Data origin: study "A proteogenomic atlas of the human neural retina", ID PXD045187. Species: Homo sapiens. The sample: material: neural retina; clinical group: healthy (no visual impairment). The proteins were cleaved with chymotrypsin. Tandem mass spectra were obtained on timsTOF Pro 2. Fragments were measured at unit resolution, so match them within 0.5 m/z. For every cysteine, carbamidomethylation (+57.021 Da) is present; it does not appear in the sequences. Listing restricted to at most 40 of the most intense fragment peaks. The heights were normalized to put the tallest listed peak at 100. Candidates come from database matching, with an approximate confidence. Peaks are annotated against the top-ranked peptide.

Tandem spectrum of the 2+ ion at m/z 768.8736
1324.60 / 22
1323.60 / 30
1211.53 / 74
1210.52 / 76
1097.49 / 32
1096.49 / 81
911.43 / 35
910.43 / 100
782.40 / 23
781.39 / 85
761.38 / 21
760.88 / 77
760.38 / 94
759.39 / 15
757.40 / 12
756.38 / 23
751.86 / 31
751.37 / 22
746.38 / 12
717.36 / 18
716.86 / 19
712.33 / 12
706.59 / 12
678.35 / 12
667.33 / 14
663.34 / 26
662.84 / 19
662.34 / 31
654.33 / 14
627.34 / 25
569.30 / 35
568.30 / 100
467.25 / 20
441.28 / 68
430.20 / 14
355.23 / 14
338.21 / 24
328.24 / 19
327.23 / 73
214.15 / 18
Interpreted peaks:
- y(7), 910.43
- y(4), 568.30
- y(6), 781.39
- y(8), 1096.49
- y(9), 1210.52
- b(3), 327.23
- b(4), 441.28
- y(4) 13C, 569.30
- y(7) 13C, 911.43
- y(8) 13C, 1097.49
- y(10)++, 662.34
- y(10), 1323.60
- b(5), 627.34
- y(2), 338.21
- b(6), 756.38
- y(6) 13C, 782.40
- y(10) 13C, 1324.60
- y(3), 467.25
- b(2), 214.15
- y(5), 667.33
- b(11)++, 678.35
- y(11)++, 712.33
- b(6) 13C, 757.40
Candidates:
- NVINWENVTERY | 99%
Chemical formula: C68H101N19O22; Theoretical neutral mass: 1535.7369 Da; Intensity explained: 65%; Neutral mass: 1535.733 Da